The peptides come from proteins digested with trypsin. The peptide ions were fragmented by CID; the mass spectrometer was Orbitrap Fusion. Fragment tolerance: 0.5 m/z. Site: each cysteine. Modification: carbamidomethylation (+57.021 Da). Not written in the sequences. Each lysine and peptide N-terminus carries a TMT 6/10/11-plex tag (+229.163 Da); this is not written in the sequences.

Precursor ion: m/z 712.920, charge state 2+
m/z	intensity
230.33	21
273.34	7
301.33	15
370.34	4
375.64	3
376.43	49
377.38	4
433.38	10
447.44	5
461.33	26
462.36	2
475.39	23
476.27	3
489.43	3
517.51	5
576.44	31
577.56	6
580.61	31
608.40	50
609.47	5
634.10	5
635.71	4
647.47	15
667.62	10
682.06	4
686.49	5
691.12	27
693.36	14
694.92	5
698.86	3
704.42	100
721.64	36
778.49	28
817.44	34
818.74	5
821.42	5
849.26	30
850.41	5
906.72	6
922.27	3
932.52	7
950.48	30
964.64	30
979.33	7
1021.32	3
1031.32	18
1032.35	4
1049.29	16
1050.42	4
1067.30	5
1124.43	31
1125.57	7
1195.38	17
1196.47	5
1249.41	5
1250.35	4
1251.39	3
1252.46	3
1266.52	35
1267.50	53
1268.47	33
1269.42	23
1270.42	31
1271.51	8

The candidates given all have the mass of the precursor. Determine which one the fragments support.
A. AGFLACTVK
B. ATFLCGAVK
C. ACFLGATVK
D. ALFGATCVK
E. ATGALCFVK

ACFLGATVK, labeled C. Compare the matched b and y ions: 9 for A, 6 for B, 16 for C, 7 for D and 6 for E.

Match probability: 0.99
Assignments: 376.43 (y1 +K); 475.39 (y2 +V); 576.44 (y3 +T); 647.47 (y4 +A); 817.44 (y6 +LG); 964.64 (y7 +F); 1124.43 (y8 +C); 301.33 (b1 +A); 461.33 (b2 +C); 608.40 (b3 +F); 721.64 (b4 +L); 778.49 (b5 +G); 849.26 (b6 +A); 950.48 (b7 +T); 686.49 (y5-H2O); 932.52 (b7-H2O); 273.34 (a1); 433.38 (a2); 693.36 (a4); 821.42 (a6); 377.38 (y1 iso1); 462.36 (b2 iso1); 476.27 (y2 iso1); 577.56 (y3 iso1); 609.47 (b3 iso1); 850.41 (b6 iso1); 1125.57 (y8 iso1)